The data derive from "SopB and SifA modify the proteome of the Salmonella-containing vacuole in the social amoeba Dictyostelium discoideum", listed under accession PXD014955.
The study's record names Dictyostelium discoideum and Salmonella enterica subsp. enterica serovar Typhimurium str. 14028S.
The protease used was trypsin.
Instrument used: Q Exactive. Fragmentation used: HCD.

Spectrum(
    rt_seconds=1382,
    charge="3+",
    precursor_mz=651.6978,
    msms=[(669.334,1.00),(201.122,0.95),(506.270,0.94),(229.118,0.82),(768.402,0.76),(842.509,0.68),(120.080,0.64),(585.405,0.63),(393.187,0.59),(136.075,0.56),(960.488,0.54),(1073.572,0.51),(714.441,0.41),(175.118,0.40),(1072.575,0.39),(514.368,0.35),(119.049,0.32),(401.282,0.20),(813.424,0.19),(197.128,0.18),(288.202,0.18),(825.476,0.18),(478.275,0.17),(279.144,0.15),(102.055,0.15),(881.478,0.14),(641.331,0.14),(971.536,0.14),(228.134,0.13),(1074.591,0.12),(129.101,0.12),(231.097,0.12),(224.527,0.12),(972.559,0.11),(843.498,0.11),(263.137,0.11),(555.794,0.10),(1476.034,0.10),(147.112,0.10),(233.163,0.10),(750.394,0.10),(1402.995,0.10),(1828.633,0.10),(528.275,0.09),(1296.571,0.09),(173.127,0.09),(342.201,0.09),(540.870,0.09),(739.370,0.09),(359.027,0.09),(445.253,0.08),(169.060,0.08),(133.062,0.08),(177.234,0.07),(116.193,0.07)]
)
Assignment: [+27.9949]-IHNIYVLTEQEALLLR [90%]
PTMs: formylation on the N-terminus
Calculated monoisotopic mass: 1952.0731 Da
Error: -0.8 ppm
Share of listed intensity explained: 54%
Peak identities: [(102.06, "immonium E"), (136.08, "immonium Y"), (175.12, "y1"), (228.13, "int. NI"), (231.10, "int. TE"), (263.14, "int. YV"), (279.14, "b2"), (288.20, "y2"), (393.19, "b3"), (401.28, "y3"), (478.28, "a4"), (506.27, "b4"), (514.37, "y4"), (585.41, "y5"), (669.33, "b5"), (714.44, "y6"), (750.39, "b6-H2O"), (768.40, "b6"), (825.48, "y7-NH3"), (842.51, "y7"), (881.48, "b7"), (971.54, "y8")]